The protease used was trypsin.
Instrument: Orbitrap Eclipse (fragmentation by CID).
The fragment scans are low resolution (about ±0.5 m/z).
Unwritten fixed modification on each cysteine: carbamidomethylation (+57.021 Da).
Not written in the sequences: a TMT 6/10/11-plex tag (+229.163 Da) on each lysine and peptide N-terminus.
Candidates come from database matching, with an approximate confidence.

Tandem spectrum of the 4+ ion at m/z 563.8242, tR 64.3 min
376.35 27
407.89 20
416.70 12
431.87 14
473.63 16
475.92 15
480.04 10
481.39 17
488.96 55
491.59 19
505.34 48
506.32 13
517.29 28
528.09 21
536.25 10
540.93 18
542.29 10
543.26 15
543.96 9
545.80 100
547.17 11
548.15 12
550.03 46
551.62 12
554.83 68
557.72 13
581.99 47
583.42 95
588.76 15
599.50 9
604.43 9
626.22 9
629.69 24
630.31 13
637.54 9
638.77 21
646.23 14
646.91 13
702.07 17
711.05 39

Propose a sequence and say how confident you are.
#1 AMVTSLEDSLNKEK (prob. 0.99)

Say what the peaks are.
y1 (376.35), b7^2+ (481.39), y4^2+ (488.96), y2 (505.34), y2 isotope (506.32), y8^2+ (711.05)

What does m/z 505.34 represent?
m/z 505.34 is labelled y2, which refers to the last 2 residues (EK), charge 1+.

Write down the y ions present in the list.
y1, y2, y4 and y8.

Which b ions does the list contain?
b7.